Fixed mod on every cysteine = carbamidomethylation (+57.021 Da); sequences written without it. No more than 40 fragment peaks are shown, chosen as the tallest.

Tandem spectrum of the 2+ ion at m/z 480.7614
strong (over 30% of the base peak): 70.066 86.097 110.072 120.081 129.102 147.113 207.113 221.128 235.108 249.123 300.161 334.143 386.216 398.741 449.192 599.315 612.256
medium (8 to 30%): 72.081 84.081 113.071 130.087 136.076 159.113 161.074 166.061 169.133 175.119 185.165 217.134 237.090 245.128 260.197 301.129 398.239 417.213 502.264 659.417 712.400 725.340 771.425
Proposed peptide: TFIPPTER
Confidence: 95%
Mass error: +0.6 ppm
Backbone bonds with an ion: 4 of 7
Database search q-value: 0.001
Neutral mass: 959.508 Da
Assignments:
ion	m/z
immonium P	70.066
immonium L/I	86.097
immonium F	120.081
y1+	175.119
a2+	221.128
b2+	249.123
y5++	300.161
y4+	502.264
y5+	599.315
y6+	712.400

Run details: The biological source of the sample is Psylliodes chrysocephalus. Recorded for this sample: material: whole body, adult females (pool of 4). Cleaved with trypsin. Mass spectrometer: Q Exactive. Fragmentation method: HCD.